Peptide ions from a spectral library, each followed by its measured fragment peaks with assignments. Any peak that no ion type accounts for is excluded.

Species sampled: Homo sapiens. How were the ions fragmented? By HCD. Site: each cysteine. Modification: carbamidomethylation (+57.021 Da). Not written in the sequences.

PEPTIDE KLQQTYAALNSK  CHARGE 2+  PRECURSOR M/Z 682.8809
<pre>
129.102 [100] [y1-H2O]
130.086 [14] [y1-NH3]
136.076 [13] [immonium Y]
147.113 [29] [y1]
216.134 [14] [y2-H2O]
234.145 [54] [y2]
242.150 [12] [int(LQ)]
242.187 [12] [b2]
257.124 [13] [int(QQ)]
331.161 [21] [y3-NH3]
348.188 [55] [y3]
352.234 [18] [b3-H2O]
370.245 [14] [b3]
461.271 [31] [y4]
532.309 [30] [y5]
553.285 [16] [y10-H2O^2]
603.346 [31] [y6]
766.411 [25] [y7]
833.453 [16] [b7]
867.457 [28] [y8]
904.489 [29] [b8]
978.489 [13] [y9-NH3]
995.518 [23] [y9]
1017.575 [11] [b9]
1106.551 [16] [y10-NH3]
1123.574 [14] [y10]
1236.663 [13] [y11]
</pre>
Conf.: 99%

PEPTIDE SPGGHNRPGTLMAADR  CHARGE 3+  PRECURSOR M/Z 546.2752
<pre>
157.099 [22] [a2]
175.120 [24] [y1]
185.094 [4] [b2]
224.105 [4] [b3-H2O]
432.222 [4] [y4]
465.908 [5] [y13^3]
466.240 [5] [y9^2]
484.913 [18] [y14^3]
517.264 [100] [y15^3]
537.781 [5] [b11^2]
540.270 [11] [prec-H2O^3]
544.295 [4] [y10^2]
563.263 [6] [y5]
601.311 [21] [y11^2]
669.846 [19] [y12^2]
698.356 [21] [y13^2]
726.866 [88] [y14^2]
731.853 [7] [b15^2]
766.380 [5] [y15-H2O^2]
775.386 [5] [y15^2]
931.473 [5] [y9]
</pre>
Conf.: 99%

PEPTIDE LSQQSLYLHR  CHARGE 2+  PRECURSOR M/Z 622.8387
<pre>
110.071 [24] [immonium H]
136.075 [22] [immonium Y]
173.128 [16] [a2]
175.118 [90] [y1]
183.112 [10] [b2-H2O]
201.122 [11] [b2]
216.097 [30] [int(SQ)]
257.123 [19] [int(QQ)]
311.170 [13] [b3-H2O]
312.176 [57] [y2]
344.155 [12] [int(SQQ)]
425.260 [60] [y3]
440.212 [10] [b4-NH3]
513.777 [35] [y8-H2O^2]
588.323 [90] [y4]
701.408 [49] [y5]
788.439 [100] [y6]
898.487 [11] [y7-H2O]
899.477 [25] [y7-NH3]
916.494 [71] [y7]
1044.551 [16] [y8]
</pre>
Conf.: 99%

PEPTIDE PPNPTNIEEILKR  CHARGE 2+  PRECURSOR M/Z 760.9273
<pre>
175.120 [69] [y1]
184.109 [6] [int(PN-CO)]
195.113 [6] [b2]
212.103 [44] [int(PN)]
291.144 [7] [b3-H2O]
309.157 [75] [b3]
313.150 [7] [int(NPT)]
606.853 [53] [y10^2]
663.876 [30] [y11^2]
712.400 [84] [y12^2]
751.921 [29] [prec-H2O^2]
752.416 [44] [prec-NH3^2]
787.469 [26] [y6]
900.552 [24] [y7]
1014.588 [23] [y8]
1105.569 [11] [b10]
1212.702 [100] [y10]
1326.742 [14] [y11]
1327.742 [15] [y11+i]
1346.729 [11] [b12]
</pre>
Conf.: 99%